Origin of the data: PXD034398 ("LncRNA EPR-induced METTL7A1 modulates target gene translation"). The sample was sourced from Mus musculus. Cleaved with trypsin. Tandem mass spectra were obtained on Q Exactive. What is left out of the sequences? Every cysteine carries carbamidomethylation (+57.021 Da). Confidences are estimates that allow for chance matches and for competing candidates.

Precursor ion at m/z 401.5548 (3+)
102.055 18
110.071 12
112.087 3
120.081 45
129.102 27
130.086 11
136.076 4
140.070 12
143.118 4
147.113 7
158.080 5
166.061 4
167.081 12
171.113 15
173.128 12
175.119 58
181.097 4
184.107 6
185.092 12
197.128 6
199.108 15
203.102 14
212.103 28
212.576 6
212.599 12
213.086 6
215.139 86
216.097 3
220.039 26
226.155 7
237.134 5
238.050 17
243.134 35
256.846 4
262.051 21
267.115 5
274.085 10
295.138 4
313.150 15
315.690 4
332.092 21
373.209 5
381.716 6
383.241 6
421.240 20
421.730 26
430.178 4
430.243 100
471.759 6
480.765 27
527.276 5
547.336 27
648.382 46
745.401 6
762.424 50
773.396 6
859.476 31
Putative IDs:
  LETPNTFPKR (0.99)
Molecular formula: C54H87N15O16 | Theoretical neutral mass: 1201.6455 Da | Mass error: -2.4 ppm | Matched intensity: 70% | Bonds covered: 6 of 9 | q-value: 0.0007 | Source protein: Nucleolar and coiled-body phosphoprotein 1 (Nolc1, E9Q5C9) | Protein positions: 608-617 | Neutral mass: 1201.643 Da | Order taken from the database: L1-E2, F7-K9
Marked peaks:
mz,ion
175.119,y1
547.336,y4
648.382,y5
762.424,y6
381.716,y6^2
859.476,y7
430.243,y7^2
480.765,y8^2
243.134,b2
383.241,y3-17
315.690,y5-18^2
745.401,y6-17
421.240,y7-18^2
421.730,y7-17^2
471.759,y8-18^2
215.139,a2
171.113,internal TP-28
181.097,internal TP-18
184.107,internal PN-28
199.108,internal TP
212.103,internal PN
216.097,internal NT
226.155,internal PK
295.138,internal TPN-18
313.150,internal TPN
102.055,imm(E)
112.087,imm(R-17)
120.081,imm(F)